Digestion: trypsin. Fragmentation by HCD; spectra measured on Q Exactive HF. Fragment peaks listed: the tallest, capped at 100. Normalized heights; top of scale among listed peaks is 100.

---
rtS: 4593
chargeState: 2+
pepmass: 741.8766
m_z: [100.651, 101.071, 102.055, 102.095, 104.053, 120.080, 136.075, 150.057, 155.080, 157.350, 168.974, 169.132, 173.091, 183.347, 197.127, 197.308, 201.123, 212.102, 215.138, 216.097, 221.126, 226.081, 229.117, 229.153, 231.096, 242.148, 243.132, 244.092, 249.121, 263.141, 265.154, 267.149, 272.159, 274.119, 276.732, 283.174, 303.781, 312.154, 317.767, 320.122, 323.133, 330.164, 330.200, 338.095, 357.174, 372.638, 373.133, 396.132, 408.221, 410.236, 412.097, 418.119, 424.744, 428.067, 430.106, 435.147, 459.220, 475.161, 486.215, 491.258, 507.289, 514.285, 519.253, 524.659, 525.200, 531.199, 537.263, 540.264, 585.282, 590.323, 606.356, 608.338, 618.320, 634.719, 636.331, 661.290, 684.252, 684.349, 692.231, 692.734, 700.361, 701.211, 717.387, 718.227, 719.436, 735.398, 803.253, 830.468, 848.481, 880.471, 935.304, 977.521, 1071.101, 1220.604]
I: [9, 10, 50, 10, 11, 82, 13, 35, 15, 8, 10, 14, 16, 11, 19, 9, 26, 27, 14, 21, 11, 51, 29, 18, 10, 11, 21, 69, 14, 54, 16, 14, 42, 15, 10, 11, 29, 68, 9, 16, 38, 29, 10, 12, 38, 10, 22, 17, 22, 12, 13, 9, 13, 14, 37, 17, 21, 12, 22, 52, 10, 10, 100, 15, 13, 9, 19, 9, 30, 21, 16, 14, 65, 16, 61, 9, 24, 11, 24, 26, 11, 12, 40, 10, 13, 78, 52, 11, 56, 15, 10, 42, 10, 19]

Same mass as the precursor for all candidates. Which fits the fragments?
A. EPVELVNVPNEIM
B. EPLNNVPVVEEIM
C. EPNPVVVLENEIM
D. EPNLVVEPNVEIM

EPNPVVVLENEIM (C).

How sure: highly likely
What each peak is: 150.057 y1 +M, 263.141 y2 +I, 537.263 b5, 636.331 b6 +V, 735.398 b7 +V, 848.481 b8 +L, 977.521 b9 +E, 1220.604 b11 +NE, 323.133 b3-H2O, 519.253 b5-H2O, 618.320 b6-H2O, 717.387 b7-H2O, 830.468 b8-H2O, 102.055 a1, 608.338 a6, 357.174 internal LEN, 373.133 internal ENE, 408.221 internal PNPV, 410.236 internal NPVV, 486.215 internal LENE, 507.289 internal PNPVV, 606.356 internal PNPVVV, 104.053 immonium M